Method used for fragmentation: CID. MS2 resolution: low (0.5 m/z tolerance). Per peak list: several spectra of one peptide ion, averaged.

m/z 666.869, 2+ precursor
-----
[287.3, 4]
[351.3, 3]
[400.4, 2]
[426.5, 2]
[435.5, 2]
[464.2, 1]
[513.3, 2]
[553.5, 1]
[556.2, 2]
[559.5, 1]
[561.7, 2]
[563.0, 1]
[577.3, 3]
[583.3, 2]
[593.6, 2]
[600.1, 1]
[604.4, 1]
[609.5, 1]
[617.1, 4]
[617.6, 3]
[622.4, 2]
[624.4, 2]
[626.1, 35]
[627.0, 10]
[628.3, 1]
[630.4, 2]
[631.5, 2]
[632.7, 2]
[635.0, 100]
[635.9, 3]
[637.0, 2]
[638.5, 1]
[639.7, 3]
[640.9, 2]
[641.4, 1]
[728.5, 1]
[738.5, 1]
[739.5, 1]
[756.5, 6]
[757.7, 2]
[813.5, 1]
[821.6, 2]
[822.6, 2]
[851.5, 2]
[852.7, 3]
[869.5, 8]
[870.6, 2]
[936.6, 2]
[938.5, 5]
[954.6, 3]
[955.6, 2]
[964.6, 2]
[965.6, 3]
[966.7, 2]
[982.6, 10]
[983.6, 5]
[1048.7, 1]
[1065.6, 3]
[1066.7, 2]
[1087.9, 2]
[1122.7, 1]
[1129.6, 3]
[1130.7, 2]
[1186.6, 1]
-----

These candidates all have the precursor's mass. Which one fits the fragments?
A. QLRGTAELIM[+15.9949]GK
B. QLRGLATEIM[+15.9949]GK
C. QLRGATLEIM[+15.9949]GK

Selected: A, QLRGTAELIM[+15.9949]GK. The counts of b and y ions that match are 12 for A, 9 for B and 9 for C.

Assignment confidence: confident, 99%
Assigned peaks:
| m/z | ion |
|---|---|
| 351.3 | y3 |
| 577.3 | y5 |
| 756.5 | b7 |
| 869.5 | b8 |
| 870.6 | b8 iso1 |
| 954.6 | a9 |
| 965.6 | b9-NH3 |
| 966.7 | b9-NH3 iso1 |
| 982.6 | b9 |
| 983.6 | b9 iso1 |
| 1129.6 | b10 |
| 1130.7 | b10 iso1 |